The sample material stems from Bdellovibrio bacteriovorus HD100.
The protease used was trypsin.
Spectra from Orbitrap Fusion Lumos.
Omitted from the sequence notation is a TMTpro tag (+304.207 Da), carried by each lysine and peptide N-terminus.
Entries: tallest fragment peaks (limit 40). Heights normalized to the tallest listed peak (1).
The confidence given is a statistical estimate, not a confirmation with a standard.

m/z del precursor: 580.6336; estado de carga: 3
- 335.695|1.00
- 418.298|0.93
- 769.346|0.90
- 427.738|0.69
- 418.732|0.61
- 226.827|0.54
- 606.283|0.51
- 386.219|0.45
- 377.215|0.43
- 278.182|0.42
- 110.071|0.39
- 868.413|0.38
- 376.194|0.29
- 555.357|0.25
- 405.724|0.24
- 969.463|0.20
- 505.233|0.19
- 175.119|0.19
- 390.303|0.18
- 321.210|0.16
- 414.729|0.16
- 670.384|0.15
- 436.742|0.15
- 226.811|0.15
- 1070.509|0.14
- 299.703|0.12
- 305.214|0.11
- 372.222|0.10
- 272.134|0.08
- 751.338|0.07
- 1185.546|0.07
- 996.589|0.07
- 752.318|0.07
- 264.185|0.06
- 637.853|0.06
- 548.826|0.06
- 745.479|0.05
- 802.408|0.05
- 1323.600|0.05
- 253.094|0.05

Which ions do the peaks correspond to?
110.071 (immonium H); 175.119 (y(1)); 253.094 (int. HD); 272.134 (y(2)-NH3); 278.182 (b(2)++); 305.214 (intact tag); 335.695 (b(3)++); 376.194 (y(3)); 377.215 (b(4)-H2O++); 386.219 (b(4)++); 390.303 (a(1)); 418.298 (b(1)); 427.738 (b(5)-H2O++); 436.742 (b(5)++); 505.233 (y(4)); 555.357 (b(2)); 606.283 (y(5)); 670.384 (b(3)); 751.338 (y(6)-H2O); 752.318 (y(6)-NH3); 769.346 (y(6)); 868.413 (y(7)); 969.463 (y(8)); 1070.509 (y(9)); 1185.546 (y(10))

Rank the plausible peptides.
  IHDTTVYTESNR [secure, 99%]